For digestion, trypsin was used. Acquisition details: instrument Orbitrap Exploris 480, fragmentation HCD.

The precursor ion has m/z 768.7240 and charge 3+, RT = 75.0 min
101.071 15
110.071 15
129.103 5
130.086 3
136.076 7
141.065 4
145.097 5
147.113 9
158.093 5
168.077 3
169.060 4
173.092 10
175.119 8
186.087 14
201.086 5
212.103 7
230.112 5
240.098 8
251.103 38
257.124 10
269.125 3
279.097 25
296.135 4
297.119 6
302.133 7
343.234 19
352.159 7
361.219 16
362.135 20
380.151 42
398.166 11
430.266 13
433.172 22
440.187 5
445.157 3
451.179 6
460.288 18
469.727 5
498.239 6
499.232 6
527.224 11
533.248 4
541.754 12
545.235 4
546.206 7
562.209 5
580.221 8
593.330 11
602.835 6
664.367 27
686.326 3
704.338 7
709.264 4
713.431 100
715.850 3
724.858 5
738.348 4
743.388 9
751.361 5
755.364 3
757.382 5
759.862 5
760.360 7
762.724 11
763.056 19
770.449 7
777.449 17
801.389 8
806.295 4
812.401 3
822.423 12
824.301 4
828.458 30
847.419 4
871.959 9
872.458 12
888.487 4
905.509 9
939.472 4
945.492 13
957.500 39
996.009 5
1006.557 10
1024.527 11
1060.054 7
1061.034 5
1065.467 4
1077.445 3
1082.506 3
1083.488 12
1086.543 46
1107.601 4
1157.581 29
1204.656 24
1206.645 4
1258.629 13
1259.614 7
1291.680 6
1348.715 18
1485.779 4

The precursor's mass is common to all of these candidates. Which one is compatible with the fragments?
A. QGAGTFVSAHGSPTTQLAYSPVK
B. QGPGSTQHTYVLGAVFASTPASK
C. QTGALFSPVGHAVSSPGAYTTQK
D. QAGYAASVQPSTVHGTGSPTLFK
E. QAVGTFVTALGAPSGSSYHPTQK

A
The b and y ions that match come to 23 for A, 4 for B, 2 for C, 4 for D and 3 for E.

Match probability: 0.99
Marked peaks:
mz,ion
251.103,int YS
664.367,y6
1204.656,y11
763.056,prec-17^3
343.234,y3
1348.715,y13
777.449,y7
101.071,a1
110.071,immonium H
186.087,b2
430.266,y4
945.492,y18^2
1083.488,b12-17
541.754,b12-18^2
872.458,y17^2 13C
822.423,y16^2
398.166,b5-17
593.330,y5
762.724,prec-18^3
1024.527,y20^2
1006.557,y9
257.124,b3
147.113,y1
905.509,y8
743.388,y14^2
871.959,y17^2
240.098,b3-17
801.389,b9-18
136.076,immonium Y
1060.054,y21^2
212.103,int TQ-18
602.835,y11^2
498.239,b11-18^2
1291.680,y12
297.119,b4-17
996.009,y19^2
158.093,a2
129.103,y1-18
230.112,int TQ
469.727,b10-18^2
169.060,b2-17
545.235,b6-17
1107.601,y10
888.487,y8-17
1485.779,y14
296.135,b4-18
847.419,b18-18^2
130.086,y1-17
168.077,b2-18
755.364,b16-18^2
1082.506,b12-18
Probable second peptide in the scan: DYTAEEDPGVVSVR, charge 2, m/z 768.86; its peaks: y1 175.119, b2 279.097, y3 361.219, y4 460.288, b5 580.221, b6 709.264, y7 713.431, y8 828.458, y9 957.500, y10 1086.543, y11 1157.581, y12 1258.629